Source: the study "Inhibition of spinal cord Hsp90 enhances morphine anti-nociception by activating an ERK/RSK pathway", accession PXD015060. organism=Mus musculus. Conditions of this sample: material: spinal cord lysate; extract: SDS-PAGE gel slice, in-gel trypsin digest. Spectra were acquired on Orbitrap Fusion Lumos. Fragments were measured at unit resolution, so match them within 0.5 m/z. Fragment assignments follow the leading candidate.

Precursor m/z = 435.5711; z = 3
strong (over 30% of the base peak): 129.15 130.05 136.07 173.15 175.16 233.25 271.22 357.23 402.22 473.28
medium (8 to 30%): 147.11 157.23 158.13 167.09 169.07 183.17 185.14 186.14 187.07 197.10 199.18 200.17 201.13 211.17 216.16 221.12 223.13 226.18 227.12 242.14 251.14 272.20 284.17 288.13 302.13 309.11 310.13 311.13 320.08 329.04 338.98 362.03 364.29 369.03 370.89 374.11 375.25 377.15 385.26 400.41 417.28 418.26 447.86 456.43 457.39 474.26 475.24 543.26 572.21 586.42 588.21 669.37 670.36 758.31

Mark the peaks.
158.13 is y1-17, 175.16 is y1, 216.16 is b2, 271.22 is y2-17, 288.13 is y2, 385.26 is y3-17, 402.22 is y3, 473.28 is y4, 474.26 is y4 iso1, 586.42 is y5

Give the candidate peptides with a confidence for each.
  SKLQDM(ox)LANLR [very high, 99%]

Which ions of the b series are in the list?
b2.

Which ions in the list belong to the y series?
y1, y2, y3, y4 and y5.

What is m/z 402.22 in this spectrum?
Ion y3 is the peak at m/z 402.22: the last 3 residues (NLR), charge 1+.

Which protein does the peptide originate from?
Striatin (Strn, O55106), residues 352 to 362.